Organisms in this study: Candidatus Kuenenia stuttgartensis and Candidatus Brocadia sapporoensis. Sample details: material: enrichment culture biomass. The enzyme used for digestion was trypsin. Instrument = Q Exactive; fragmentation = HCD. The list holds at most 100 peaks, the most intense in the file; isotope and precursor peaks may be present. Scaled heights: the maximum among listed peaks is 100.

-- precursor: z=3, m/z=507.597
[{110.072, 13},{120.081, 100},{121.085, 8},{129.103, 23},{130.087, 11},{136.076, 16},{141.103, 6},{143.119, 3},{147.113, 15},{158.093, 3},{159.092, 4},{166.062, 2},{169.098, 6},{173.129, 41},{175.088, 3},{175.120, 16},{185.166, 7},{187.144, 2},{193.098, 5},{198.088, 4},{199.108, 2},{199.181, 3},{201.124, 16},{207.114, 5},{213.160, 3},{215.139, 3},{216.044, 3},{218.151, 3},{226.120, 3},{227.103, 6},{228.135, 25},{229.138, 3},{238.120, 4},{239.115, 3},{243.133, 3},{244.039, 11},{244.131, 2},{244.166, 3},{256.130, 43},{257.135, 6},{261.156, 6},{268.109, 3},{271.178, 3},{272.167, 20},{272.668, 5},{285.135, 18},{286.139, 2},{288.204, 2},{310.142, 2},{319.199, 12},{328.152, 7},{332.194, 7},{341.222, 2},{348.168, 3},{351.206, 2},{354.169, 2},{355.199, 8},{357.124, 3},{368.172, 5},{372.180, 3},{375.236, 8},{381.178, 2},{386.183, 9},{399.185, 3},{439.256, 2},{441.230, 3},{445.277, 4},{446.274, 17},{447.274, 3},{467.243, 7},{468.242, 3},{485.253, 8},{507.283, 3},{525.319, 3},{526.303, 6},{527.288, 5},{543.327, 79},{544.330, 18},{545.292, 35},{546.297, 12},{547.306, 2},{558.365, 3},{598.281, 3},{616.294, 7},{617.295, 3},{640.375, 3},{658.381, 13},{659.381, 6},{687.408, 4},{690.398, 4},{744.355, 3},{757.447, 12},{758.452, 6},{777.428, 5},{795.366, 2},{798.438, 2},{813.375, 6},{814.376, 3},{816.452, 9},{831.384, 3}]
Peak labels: y1 +R 175.120, y2 +I 288.204, y3 +S 375.236, y4 +A 446.274, y5 +P 543.327, y5++ 272.167, y6 +F 690.398, y7 +S 777.428, b2 +FH 285.135, b3 +T 386.183, b4 +V 485.253, b4++ 243.133, b5 +M 616.294, b6 +Q 744.355, b7 +S 831.384, y1-NH3 158.093, y2-NH3 271.178, y5-H2O 525.319, y5-NH3 526.303, b3-H2O 368.172, b4-H2O 467.243, b5-H2O 598.281, b7-H2O 813.375, internal PA-CO 141.103, internal PA 169.098, internal TV-CO 173.129, internal TV 201.124, internal PAS-H2O 238.120, internal HT 239.115, internal PAS 256.130, imm(H) 110.072, imm(F) 120.081, imm(F) iso1 121.085, internal PAS iso1 257.135, y5++ iso1 272.668, b2 iso1 286.139, y4 iso1 447.274, b4-H2O iso1 468.242, y5 iso1 544.330, b5 iso1 617.295, b7-H2O iso1 814.376
Possible sequences:
  FHTVMQSFPASIR, probability 0.99
Modifications: none
Elemental formula: C69H105N19O18S
Bonds covered: 11 of 12
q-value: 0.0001
Source protein: ATP synthase gamma chain (atpG, A0A6G7GQ44)
Taxon: Kuenenia stuttgartiensis
Neutral mass: 1519.769 Da
Order not shown by the fragments: F1-H2